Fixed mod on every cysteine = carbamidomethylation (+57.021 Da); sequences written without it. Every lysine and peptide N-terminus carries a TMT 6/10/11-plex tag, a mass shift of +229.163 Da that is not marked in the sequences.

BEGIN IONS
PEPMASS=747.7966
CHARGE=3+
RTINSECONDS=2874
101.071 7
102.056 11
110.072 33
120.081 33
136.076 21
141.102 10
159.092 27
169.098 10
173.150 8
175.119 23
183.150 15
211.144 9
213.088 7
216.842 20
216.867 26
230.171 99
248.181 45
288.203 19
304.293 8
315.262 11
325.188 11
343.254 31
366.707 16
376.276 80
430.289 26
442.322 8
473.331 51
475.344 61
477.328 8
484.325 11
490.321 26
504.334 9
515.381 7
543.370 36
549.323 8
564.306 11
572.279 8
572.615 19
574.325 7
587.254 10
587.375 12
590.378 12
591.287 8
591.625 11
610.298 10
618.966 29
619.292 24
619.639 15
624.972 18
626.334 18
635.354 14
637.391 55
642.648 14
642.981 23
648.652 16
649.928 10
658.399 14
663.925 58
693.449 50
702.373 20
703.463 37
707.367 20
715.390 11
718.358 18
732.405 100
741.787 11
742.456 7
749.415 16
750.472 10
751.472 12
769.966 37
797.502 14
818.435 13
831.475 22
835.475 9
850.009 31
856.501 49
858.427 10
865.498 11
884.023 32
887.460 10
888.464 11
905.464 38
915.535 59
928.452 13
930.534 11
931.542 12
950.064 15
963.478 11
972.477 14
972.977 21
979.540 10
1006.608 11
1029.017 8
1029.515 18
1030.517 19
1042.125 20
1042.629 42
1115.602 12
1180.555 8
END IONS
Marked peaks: 376.276 -> y1; 475.344 -> y2; 590.378 -> y3; 703.463 -> y4; 915.535 -> y6; 693.449 -> y8^2; 850.009 -> y11^2; 950.064 -> y13^2; 343.254 -> b1; 430.289 -> b2; 543.370 -> b3; 856.501 -> b6; 663.925 -> b8^2; 769.966 -> b10^2; 884.023 -> b12^2; 742.456 -> y9-NH3^2; 315.262 -> a1; 515.381 -> a3; 741.787 -> precursor-H2O^3; 230.171 -> tag ion
Rank 1: LSLPTDLKPDLDVK 99%
Modifications: only the fixed ones; Molecular formula: C94[13C]12H180N19[15N]3O29; Theoretical neutral mass: 2240.3600 Da; Mass error: +3.5 ppm; Matched intensity: 35%; Bond coverage: 9 of 13

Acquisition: The sample material stems from Rattus norvegicus. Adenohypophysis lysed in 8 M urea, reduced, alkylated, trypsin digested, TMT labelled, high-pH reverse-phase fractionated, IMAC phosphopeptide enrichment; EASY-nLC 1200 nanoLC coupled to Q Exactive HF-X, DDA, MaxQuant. Experimental condition: material: adenohypophysis; multiplexed conditions: negative control and GnRH (gonadorelin) treated. Proteins were subjected to digestion with trypsin. The peptide ions were fragmented by HCD.